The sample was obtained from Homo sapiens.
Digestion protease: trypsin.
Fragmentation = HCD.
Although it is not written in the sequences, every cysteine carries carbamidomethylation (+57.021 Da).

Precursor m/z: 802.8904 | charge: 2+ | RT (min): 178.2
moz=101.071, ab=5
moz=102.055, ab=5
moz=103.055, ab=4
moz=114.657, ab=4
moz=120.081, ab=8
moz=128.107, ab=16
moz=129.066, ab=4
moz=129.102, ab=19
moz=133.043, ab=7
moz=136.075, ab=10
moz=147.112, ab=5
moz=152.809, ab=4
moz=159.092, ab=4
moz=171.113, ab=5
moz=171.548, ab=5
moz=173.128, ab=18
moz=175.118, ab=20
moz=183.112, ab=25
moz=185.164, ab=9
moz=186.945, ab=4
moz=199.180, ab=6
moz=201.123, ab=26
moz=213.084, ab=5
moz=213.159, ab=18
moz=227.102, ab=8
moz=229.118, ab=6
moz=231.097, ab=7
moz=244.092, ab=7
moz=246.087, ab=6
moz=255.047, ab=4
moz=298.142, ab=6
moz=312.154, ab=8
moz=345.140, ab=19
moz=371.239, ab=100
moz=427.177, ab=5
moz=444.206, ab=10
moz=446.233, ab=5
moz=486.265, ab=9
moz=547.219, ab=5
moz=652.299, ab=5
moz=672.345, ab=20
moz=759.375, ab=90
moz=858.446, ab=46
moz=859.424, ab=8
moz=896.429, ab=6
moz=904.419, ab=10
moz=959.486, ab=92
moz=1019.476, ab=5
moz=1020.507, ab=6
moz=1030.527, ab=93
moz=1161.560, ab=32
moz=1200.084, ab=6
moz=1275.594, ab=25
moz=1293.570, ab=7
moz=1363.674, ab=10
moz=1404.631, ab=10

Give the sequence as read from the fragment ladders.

For precursor m/z 802.8904 and charge 2+: neutral mass 1603.766 Da.

y ions in order from the C-terminus, measured from water plus a proton (19.018):
y1 175.118: +156.100 = R
y3 371.239: +196.121 = a gap (could be P + V, in either order)
y4 486.265: +115.026 = D
y5 672.345: +186.080 = W
y6 759.375: +87.030 = S
y7 858.446: +99.071 = V
y8 959.486: +101.040 = T
y9 1030.527: +71.041 = A
y10 1161.560: +131.033 = M
y11 1275.594: +114.034 = N
y12 1404.631: +129.037 = E
Whole peptide (MH+) minus the last y ion: 200.14 = a stretch that the mass alone does not identify

b series from the N-terminal end, starting value H+ (1.007):
b2 201.123: +200.116 = a gap (could be L/I + S, or T + V, in either order)
b4 444.206: +243.083 = a gap (could be D + Q, or E + N, or G + W, in either order)

Result: [200.116]ENMATVSWD[196.121]R, incomplete where a mass is shown.

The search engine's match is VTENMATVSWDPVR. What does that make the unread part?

- VT: calculated 200.116, observed 200.116
- PV: calculated 196.121, observed 196.121
The whole peptide comes to 1603.766 Da, against 1603.766 measured.

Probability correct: 99%
Peak identities: 102.055 -> imm(E), 159.092 -> imm(W), 173.128 -> a2+, 175.118 -> y1+, 183.112 -> b2-H2O+, 201.123 -> b2+, 213.084 -> internal DP, 231.097 -> internal TE, 244.092 -> internal EN, 312.154 -> b3-H2O+, 345.140 -> internal TEN, 371.239 -> y3+, 427.177 -> b4-NH3+, 444.206 -> b4+, 486.265 -> y4+, 672.345 -> y5+, 759.375 -> y6+, 858.446 -> y7+, 959.486 -> y8+, 1030.527 -> y9+, 1161.560 -> y10+, 1275.594 -> y11+, 1404.631 -> y12+